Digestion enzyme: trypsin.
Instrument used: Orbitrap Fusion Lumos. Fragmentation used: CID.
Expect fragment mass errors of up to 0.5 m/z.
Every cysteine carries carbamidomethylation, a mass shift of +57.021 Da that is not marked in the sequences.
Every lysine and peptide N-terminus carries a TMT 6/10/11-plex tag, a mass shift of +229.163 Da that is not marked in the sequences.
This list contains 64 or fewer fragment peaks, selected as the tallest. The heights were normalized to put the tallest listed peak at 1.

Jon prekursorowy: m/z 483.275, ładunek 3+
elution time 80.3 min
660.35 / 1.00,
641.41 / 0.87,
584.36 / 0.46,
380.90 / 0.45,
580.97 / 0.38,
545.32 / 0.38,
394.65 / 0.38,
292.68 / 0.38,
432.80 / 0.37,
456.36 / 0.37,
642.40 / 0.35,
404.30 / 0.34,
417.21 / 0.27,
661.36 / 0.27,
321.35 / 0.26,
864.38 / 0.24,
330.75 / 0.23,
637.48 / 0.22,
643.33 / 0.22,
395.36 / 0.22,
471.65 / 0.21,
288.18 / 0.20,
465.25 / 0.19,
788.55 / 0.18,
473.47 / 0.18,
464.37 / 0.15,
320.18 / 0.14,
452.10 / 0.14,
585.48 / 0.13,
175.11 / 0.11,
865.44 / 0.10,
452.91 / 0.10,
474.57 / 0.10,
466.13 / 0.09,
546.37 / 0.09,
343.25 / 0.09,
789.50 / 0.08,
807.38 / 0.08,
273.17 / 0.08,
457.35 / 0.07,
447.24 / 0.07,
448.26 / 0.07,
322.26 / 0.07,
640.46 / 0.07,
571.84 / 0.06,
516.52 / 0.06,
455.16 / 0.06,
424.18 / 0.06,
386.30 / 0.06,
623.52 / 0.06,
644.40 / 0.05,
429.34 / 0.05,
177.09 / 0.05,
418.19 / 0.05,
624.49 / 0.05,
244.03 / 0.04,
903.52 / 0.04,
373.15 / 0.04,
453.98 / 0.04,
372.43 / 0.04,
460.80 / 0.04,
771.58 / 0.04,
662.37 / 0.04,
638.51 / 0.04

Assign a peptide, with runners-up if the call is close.
ILQGFDQELR
Posterior probability: 99%

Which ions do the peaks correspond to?
175.11 = y1, 288.18 = y2, 417.21 = y3, 545.32 = y4, 273.17 = y4²⁺, 660.35 = y5, 330.75 = y5²⁺, 807.38 = y6, 404.30 = y6²⁺, 864.38 = y7, 432.80 = y7²⁺, 343.25 = b1, 456.36 = b2, 584.36 = b3, 292.68 = b3²⁺, 641.41 = b4, 788.55 = b5, 394.65 = b5²⁺, 903.52 = b6, 516.52 = b7²⁺, 580.97 = b8²⁺, 637.48 = b9²⁺, 571.84 = b8-H2O²⁺, 418.19 = y3 isotope, 457.35 = b2 isotope, 546.37 = y4 isotope, 585.48 = b3 isotope, 642.40 = b4 isotope, 661.36 = y5 isotope, 789.50 = b5 isotope, 865.44 = y7 isotope

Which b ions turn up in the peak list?
b1, b2, b3, b4, b5, b6, b7, b8 and b9.

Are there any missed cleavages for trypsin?
None present.

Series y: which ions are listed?
y1, y2, y3, y4, y5, y6 and y7.